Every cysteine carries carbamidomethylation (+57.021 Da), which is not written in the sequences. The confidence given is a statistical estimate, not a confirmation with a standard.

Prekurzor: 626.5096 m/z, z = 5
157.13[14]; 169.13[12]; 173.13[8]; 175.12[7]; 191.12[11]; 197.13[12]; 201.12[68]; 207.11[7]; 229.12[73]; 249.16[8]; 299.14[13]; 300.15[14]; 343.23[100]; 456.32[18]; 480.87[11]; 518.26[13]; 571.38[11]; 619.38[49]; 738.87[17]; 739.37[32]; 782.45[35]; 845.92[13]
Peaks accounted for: y3 (343.23); y4 (456.32); y5 (619.38); y6 (782.45); b2 (229.12); b3 (300.15); a2 (201.12); int(PV-CO) (169.13); int(PV) (197.13)
Shortlist:
  VEAFNNAQDHFVSHVHVGSAEAYYLPVK | tentative, 60%
  something else | tentative, 40%
Observed mass: 3127.512 Da

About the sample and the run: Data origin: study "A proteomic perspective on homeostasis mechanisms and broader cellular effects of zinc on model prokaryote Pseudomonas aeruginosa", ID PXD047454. The sample under study is from Pseudomonas aeruginosa PAO1. Sample conditions: material: cells; medium: M9 minimal medium; time: 16 h (mid-log phase). Peptides were produced with trypsin as the protease. Spectrometer: Q Exactive.